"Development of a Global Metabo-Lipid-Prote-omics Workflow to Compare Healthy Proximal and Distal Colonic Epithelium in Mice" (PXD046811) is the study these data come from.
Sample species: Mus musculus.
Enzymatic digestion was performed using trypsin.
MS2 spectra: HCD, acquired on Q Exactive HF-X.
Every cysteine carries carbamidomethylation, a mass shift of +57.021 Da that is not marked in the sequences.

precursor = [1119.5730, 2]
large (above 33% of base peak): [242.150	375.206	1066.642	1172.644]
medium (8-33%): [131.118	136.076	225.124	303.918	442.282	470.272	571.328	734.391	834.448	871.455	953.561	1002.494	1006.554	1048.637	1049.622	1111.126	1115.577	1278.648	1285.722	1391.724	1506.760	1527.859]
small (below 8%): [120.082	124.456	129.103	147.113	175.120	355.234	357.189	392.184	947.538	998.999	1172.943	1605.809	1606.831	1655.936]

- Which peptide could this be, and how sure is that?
  LQLDYVDLYIMHYPVPMK
Estimated probability: 0.99
Runners-up: nothing close

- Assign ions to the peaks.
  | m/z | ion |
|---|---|
| 129.103 | y1-18 |
| 136.076 | Y immonium |
| 147.113 | y1 |
| 225.124 | b2-17 |
| 242.150 | b2 |
| 355.234 | b3 |
| 375.206 | y3 |
| 392.184 | internal LDY |
| 571.328 | y5 |
| 734.391 | y6 |
| 871.455 | y7 |
| 998.999 | y16^2 |
| 1002.494 | y8 |
| 1115.577 | y9 |
| 1278.648 | y10 |
| 1391.724 | y11 |
| 1506.760 | y12 |
| 1605.809 | y13 |
Probably mixed in: LLGWIQNKLPQLPITNFSR, charge 2, m/z 1119.64; its peaks: y1 175.120, y7 834.448, y8 947.538, b8 953.561, b9 1066.642, y10 1172.644, y11 1285.722, y13 1527.859, y14 1655.936